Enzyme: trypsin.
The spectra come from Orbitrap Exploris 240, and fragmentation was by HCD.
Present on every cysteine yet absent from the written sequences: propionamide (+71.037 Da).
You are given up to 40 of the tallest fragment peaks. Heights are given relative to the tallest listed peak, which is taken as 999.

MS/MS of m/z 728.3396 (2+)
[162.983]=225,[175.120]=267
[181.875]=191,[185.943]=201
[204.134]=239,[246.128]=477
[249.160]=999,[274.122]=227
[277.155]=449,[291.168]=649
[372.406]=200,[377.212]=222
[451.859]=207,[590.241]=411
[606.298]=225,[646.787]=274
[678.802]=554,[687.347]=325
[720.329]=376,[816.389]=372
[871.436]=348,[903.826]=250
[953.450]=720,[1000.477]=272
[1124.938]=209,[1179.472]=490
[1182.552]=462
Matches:
1. VCTQHEYFTTR | high
Modifications: only the fixed ones
Chemical formula: C63H94N18O20S
Calculated mass: 1454.6612 Da
Error: +2.3 ppm
Explained intensity: 37%
Bond coverage: 7 of 10
Precursor neutral mass: 1454.665 Da
Order not shown by the fragments: T3-Q4, Y7-F8
What each peak is:
[162.983]=225 <unknown>,[175.120]=267 <y1>
[181.875]=191 <unknown>,[185.943]=201 <unknown>
[204.134]=239 <unknown>,[246.128]=477 <a2>
[249.160]=999 <unknown>,[274.122]=227 <b2>
[277.155]=449 <unknown>,[291.168]=649 <unknown>
[372.406]=200 <unknown>,[377.212]=222 <y3>
[451.859]=207 <unknown>,[590.241]=411 <unknown>
[606.298]=225 <unknown>,[646.787]=274 <unknown>
[678.802]=554 <y10++>,[687.347]=325 <y5>
[720.329]=376 <unknown>,[816.389]=372 <y6>
[871.436]=348 <unknown>,[903.826]=250 <unknown>
[953.450]=720 <y7>,[1000.477]=272 <unknown>
[1124.938]=209 <unknown>,[1179.472]=490 <unknown>
[1182.552]=462 <y9>